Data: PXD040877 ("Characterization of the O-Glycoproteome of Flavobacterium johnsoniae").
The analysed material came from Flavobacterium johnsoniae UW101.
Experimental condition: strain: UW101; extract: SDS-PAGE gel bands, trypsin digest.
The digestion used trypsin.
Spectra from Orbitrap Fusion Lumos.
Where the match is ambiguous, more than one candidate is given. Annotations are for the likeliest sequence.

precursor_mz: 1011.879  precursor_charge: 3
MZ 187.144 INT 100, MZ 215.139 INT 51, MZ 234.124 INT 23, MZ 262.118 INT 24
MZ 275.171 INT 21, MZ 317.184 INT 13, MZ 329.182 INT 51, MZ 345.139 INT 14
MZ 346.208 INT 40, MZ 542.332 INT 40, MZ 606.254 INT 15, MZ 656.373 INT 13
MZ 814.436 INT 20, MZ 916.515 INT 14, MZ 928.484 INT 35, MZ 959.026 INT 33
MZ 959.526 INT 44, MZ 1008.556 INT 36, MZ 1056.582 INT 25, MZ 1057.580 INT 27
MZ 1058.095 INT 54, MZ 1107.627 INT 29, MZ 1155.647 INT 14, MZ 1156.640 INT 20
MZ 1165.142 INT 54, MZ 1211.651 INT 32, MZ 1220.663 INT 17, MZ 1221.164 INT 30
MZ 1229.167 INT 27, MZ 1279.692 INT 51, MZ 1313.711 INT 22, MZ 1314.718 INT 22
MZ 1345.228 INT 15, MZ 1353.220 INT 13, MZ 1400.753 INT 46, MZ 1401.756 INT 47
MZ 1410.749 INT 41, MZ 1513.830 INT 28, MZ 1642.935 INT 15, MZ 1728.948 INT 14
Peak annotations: y3 (275.171) | y4 (346.208) | y6 (542.332) | y7 (656.373) | y9 (814.436) | y10 (928.484) | y11 (1056.582) | y12 (1155.647) | y14 (1313.711) | y15 (1400.753) | y16 (1513.830) | y18 (1728.948) | y20++ (959.026) | y21++ (1008.556) | y22++ (1058.095) | y23++ (1107.627) | y24++ (1165.142) | y25++ (1229.167) | y26++ (1279.692) | y27++ (1353.220) | b2 (215.139) | b3 (329.182) | y25-NH3++ (1220.663) | a2 (187.144) | internal NF-CO (234.124) | internal NF (262.118) | internal TSK (317.184) | internal TQD (345.139) | y20++ isotope (959.526) | y11 isotope (1057.580) | y25-NH3++ isotope (1221.164) | y14 isotope (1314.718) | y15 isotope (1401.756)
Peptide matches:
1. TLNFTQDVVVSTSKISGTVKNGTNPVAGAK: 99%
Modified residues: none | Calculated mass: 3032.6142 Da | Share of listed intensity explained: 88% | Bonds covered: 21 of 29 | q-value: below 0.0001 | From protein: Chitinase ChiA (chiA, A5FB63) | Location: 714-743 | Organism: Flavobacterium johnsoniae | Residues whose order the peaks leave open: T1-L2, S11-T12, S13-K14, G17-T18, G22-T23, P25-V26, G28-K30